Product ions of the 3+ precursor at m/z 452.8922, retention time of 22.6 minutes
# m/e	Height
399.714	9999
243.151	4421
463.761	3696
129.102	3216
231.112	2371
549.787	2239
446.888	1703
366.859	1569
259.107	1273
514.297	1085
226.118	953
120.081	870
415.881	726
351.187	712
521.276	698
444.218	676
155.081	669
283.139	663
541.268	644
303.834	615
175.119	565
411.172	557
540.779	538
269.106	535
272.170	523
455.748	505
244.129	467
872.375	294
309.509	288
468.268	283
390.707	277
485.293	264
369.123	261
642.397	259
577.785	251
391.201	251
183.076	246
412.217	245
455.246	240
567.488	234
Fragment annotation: 175.12 y1 | 272.17 y2 | 485.29 y4 | 243.15 y4++ | 351.19 y6++ | 399.71 y7++ | 463.76 y8++ | 521.28 y9++ | 549.79 y10++ | 366.86 y10+++ | 259.11 b2 | 872.38 b8 | 468.27 y4-NH3 | 390.71 y7-H2O++ | 391.20 y7-NH3++ | 455.25 y8-NH3++ | 540.78 y10-H2O++ | 541.27 y10-NH3++ | 231.11 a2 | 446.89 parent-H2O+++ | 244.13 DK internal
Best match: [Carbamyl]-QSGDKPSEGRPR
Estimated confidence: 0.99
PTMs: carbamylation on the N-terminus
Calculated monoisotopic mass: 1355.6542 Da
Precursor error: +0.4 ppm
Matched intensity: 72%
Source protein: DNA-directed RNA polymerases I, II, and III subunit RPABC1 (POLR2E, P19388)
Taxon: Homo sapiens
Stretches of unproven order: Q1-S2, S7-E8, G9-R10

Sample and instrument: Sample organism: Homo sapiens. The fragments were produced by HCD.